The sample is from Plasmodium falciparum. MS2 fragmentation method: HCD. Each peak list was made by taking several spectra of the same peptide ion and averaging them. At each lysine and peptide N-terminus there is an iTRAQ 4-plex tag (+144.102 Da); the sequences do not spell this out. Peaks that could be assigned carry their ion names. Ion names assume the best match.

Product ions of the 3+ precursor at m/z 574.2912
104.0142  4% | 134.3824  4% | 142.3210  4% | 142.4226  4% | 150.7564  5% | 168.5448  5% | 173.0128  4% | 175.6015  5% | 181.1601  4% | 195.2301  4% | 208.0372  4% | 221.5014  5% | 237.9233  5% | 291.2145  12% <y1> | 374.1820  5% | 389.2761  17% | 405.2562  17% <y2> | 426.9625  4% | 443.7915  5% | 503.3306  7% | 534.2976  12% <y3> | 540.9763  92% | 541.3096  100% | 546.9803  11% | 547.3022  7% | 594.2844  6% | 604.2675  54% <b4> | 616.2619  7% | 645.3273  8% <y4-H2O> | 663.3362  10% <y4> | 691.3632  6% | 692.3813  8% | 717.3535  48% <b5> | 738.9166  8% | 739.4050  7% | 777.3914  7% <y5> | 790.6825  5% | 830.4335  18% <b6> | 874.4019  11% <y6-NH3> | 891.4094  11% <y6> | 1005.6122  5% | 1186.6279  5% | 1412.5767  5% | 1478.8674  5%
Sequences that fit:
#1 ETNDLLNNEENK: firm
Elemental formula: C65[13C]6H117N19[15N]2O28; Calculated mass: 1719.8519 Da; Matched intensity: 36%; Backbone bonds with an ion: 8 of 11